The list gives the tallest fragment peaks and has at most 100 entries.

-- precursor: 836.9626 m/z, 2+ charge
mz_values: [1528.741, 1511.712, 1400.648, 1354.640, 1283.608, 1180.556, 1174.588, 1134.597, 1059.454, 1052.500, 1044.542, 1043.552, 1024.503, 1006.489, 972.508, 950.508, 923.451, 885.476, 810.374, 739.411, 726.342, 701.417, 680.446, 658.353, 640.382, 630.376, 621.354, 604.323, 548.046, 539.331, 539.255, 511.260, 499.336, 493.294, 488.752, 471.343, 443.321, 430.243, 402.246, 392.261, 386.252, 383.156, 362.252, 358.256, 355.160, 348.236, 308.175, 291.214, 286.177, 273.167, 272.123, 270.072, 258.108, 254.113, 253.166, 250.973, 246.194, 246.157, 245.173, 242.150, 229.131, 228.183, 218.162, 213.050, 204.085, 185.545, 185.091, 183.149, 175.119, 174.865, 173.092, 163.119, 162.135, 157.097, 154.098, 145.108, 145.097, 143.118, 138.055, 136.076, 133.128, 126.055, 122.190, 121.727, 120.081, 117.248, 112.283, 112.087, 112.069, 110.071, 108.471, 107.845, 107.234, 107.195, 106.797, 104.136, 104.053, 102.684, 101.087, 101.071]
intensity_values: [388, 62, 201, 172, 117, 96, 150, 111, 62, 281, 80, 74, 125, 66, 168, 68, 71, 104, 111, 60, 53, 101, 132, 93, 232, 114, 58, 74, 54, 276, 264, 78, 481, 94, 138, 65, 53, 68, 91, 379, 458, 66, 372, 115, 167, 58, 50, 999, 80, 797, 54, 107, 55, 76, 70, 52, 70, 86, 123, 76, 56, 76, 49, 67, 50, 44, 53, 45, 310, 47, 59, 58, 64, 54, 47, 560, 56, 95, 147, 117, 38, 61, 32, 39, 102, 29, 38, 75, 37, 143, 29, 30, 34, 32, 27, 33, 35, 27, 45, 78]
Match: (itraq4)-QILMASGSTTFTK(itraq4)
How sure: high
Elemental formula: C68[13C]6H125N17[15N]2O22S | Mass error: -0.2 ppm | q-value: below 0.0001 | Species: Mus musculus
Fragment ions: 101.071 is Q immonium; 104.053 is M immonium; 120.081 is F immonium; 145.108 is tag ion; 245.173 is a1; 273.167 is b1; 291.214 is y1; 358.256 is a2; 386.252 is b2; 392.261 is y2; 471.343 is a3; 499.336 is b3; 539.331 is y3; 630.376 is b4; 640.382 is y4; 701.417 is b5; 885.476 is y7; 972.508 is y8; 1043.552 is y9; 1134.597 is b10; 1174.588 is y10

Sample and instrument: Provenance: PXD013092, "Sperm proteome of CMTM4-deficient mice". The origin of the sample is Mus musculus. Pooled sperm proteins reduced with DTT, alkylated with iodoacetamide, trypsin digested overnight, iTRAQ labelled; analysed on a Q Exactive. Digestion protease: trypsin. Data were collected on Q Exactive.